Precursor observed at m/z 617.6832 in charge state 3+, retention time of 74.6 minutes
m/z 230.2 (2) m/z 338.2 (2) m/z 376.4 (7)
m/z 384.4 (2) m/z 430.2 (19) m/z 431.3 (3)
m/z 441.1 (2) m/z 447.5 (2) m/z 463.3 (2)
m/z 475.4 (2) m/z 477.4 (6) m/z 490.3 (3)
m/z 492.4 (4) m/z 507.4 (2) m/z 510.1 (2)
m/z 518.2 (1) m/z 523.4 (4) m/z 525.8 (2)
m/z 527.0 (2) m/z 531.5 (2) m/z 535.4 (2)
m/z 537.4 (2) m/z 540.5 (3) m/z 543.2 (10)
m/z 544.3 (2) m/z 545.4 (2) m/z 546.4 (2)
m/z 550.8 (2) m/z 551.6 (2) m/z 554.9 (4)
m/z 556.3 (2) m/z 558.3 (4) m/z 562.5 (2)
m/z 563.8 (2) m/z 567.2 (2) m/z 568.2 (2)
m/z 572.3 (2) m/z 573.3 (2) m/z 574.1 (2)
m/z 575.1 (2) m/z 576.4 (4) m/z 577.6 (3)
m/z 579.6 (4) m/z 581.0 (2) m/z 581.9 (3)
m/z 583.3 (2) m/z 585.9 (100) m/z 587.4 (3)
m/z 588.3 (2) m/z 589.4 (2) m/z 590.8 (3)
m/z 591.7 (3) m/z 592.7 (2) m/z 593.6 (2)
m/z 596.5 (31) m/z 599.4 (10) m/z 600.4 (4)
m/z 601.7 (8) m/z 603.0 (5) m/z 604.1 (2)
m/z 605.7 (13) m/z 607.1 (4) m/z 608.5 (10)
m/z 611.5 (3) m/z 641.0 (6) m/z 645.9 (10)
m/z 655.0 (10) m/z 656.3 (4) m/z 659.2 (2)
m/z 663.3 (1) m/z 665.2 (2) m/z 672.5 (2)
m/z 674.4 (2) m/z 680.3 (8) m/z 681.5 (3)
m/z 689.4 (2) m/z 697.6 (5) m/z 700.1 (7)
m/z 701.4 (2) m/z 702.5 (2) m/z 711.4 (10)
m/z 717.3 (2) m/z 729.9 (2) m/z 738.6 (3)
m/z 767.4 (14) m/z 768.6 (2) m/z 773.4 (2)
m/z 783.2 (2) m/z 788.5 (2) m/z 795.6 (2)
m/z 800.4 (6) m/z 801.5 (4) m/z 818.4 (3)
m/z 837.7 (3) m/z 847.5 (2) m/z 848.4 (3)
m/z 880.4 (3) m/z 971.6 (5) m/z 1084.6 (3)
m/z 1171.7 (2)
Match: (+229.16)-MEPITK(+42.01)ISHIPASR
Confidence: 99%
Could also be: none
PTMs: a TMT 6/10/11-plex tag on the N-terminus and acetylation on K6
Chemical formula: C79[13C]4H140N21[15N]O23S
Monoisotopic mass: 1850.0287 Da
Bonds covered: 8 of 13
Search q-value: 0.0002
Taxon: Homo sapiens
Observed mass: 1850.028 Da
Identified fragments:
* 430.2 = y(4)
* 680.3 = y(6) +HI
* 767.4 = y(7) +S
* 880.4 = y(8) +I
* 525.8 = y(9) 2+ +K(+42.01)
* 576.4 = y(10) 2+ +T
* 490.3 = b(2) +(+229.16)-ME
* 971.6 = b(6)
* 1084.6 = b(7) +I
* 585.9 = b(8) 2+ +S
* 655.0 = b(9) 2+ +H
* 711.4 = b(10) 2+ +I
* 645.9 = b(9)-H2O 2+
* 543.2 = y(5) or b(7) 2+
* 431.3 = y(4) M+1
* 768.6 = y(7) M+1

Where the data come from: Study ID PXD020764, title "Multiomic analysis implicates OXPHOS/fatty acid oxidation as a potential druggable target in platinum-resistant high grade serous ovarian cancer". The sample analysed here came from Homo sapiens. Experimental condition: material: cells; health: high grade serous ovarian cancer; extract: acetyl-lysine peptide enrichment (acetylome); multiplexed conditions: cell line pairs (platinum-sensitive and resistant), carboplatin 8 h, 24 h or vehicle, plus bridge channel. Enzyme used for proteolysis: trypsin. Instrument used: Orbitrap Fusion. Fragmentation used: CID. Fragment tolerance: 0.5 m/z.